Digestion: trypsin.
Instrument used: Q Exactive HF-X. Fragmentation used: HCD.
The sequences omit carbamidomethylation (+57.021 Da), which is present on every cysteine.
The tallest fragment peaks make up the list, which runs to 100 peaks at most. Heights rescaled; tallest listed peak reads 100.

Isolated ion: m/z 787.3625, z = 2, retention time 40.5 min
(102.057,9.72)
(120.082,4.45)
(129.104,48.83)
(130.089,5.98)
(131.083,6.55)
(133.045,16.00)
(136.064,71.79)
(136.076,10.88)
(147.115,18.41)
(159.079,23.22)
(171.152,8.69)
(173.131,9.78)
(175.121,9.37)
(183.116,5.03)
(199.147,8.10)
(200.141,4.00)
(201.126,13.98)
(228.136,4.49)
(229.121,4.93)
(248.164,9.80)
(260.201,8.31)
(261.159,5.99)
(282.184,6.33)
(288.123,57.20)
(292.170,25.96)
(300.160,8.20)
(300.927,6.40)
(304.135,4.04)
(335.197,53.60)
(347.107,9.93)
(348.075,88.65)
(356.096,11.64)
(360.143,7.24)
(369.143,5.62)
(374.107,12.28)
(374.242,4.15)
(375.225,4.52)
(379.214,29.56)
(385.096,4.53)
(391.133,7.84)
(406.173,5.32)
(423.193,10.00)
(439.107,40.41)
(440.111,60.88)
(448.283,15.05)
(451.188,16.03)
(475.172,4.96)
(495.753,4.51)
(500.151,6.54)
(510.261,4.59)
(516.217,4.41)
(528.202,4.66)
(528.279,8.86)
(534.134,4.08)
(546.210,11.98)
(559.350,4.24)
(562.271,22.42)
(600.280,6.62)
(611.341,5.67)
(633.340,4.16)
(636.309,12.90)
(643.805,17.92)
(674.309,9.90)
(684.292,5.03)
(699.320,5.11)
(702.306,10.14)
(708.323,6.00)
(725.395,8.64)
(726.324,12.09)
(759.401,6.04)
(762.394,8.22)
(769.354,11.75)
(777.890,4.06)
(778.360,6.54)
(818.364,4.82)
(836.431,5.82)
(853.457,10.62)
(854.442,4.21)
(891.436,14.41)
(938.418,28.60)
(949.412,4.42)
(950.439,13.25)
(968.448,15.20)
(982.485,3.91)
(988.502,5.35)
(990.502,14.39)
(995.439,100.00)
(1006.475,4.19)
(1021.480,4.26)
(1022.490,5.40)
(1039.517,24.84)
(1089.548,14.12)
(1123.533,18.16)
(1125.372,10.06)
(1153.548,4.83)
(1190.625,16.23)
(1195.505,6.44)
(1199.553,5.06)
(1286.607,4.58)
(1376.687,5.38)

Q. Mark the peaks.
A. [(175.121, "y1+"), (379.214, "y3+"), (938.418, "y8+"), (995.439, "y9+"), (1123.533, "y10+"), (562.271, "y10++"), (1286.607, "y11+"), (643.805, "y11++"), (708.323, "y12++"), (159.079, "b2+"), (288.123, "b3+"), (451.188, "b4+"), (636.309, "b6+"), (1195.505, "b11+"), (699.320, "y12-H2O++"), (131.083, "a2+"), (423.193, "a4+"), (778.360, "precursor-H2O++"), (102.057, "imm. E"), (120.082, "imm. F"), (136.076, "imm. Y")]

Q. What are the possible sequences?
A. SAEYKGPDMTDFGR 99%

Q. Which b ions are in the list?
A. b2, b3, b4, b6 and b11.